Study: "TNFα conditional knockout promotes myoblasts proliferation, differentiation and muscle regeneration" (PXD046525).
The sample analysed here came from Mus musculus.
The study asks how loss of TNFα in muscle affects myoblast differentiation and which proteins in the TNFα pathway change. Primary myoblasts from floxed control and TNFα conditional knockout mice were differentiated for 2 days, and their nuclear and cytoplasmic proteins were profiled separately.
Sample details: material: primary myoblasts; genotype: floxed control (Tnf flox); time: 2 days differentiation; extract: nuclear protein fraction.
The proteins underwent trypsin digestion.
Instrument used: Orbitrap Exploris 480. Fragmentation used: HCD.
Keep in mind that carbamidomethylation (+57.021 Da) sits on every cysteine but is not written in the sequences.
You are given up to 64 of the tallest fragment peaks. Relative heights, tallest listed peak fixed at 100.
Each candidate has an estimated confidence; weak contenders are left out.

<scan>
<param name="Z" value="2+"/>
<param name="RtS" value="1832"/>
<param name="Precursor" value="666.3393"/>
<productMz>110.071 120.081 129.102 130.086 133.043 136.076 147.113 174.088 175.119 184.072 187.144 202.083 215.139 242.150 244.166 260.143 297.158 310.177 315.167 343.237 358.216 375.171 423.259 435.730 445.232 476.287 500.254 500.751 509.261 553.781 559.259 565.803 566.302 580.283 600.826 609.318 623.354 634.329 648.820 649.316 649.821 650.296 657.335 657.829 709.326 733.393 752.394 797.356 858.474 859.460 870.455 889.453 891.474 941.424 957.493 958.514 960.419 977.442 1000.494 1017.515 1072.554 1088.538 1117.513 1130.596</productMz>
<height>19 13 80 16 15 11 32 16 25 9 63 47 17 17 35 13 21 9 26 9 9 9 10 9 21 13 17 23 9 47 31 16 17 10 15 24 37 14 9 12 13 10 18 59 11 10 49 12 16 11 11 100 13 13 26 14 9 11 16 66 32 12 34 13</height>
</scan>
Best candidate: NSIQHEFSLTR
Estimated probability: 99%
Mods: none
Calculated mass: 1330.6630 Da
Precursor mass error: +0.8 ppm
Explained intensity: 56%
Bond coverage: 8 of 10
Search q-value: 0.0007
Protein match: Thy-1 membrane glycoprotein (Thy1, P01831)
Order taken from the database: S8-T10
Peak labels: 110.071 is imm(H), 120.081 is imm(F), 174.088 is a2, 175.119 is y1, 184.072 is b2-H2O, 187.144 is int LT-CO, 202.083 is b2, 215.139 is int LT, 242.150 is int IQ, 297.158 is b3-H2O, 315.167 is b3, 445.232 is y7^2, 476.287 is y4, 500.254 is y8-H2O^2, 500.751 is y8-NH3^2, 509.261 is y8^2, 565.803 is y9^2, 566.302 is y9^2+i, 580.283 is b5, 609.318 is y10^2, 623.354 is y5, 657.335 is precursor-H2O^2, 657.829 is precursor-NH3^2, 709.326 is b6, 752.394 is y6, 889.453 is y7, 1000.494 is y8-NH3, 1017.515 is y8, 1130.596 is y9